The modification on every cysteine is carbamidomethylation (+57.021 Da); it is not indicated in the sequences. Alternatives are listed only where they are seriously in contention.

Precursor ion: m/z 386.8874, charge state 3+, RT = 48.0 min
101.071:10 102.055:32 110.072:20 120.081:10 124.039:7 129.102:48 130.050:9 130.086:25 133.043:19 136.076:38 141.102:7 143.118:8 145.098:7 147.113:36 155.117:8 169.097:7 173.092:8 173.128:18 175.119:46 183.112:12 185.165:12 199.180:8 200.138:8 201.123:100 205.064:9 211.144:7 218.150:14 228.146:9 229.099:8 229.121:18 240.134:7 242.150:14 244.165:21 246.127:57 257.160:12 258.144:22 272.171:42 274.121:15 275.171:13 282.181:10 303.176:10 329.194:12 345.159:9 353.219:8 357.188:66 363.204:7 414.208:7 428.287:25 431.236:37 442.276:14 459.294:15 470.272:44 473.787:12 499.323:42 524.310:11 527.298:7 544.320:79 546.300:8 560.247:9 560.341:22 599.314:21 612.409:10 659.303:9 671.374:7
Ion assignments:
147.113	y1 +K
275.171	y2 +Q
459.294	y4 +AL
560.341	y5 +T
228.146	b2 +RA
357.188	b3 +E
470.272	b4 +L
599.314	b5 +E
129.102	y1-H2O
130.086	y1-NH3
257.160	y2-H2O
258.144	y2-NH3
671.374	y6-H2O
329.194	a3
442.276	a4
101.071	imm. Q
102.055	imm. E
Proposed peptides:
#1 RAELETALQK (99%)
Mods: none | Elemental formula: C49H87N15O17 | Precursor error: -0.1 ppm | Share of listed intensity explained: 32% | Neutral mass: 1157.640 Da | Order not shown by the fragments: R1-A2, A7-L8

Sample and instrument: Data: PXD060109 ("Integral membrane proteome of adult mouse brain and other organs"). Sample origin: Mus musculus. The sample: genotype: wild type; material: bladder; extract: integral membrane fraction (carbonate-extracted); time: adult. Cleaved with trypsin.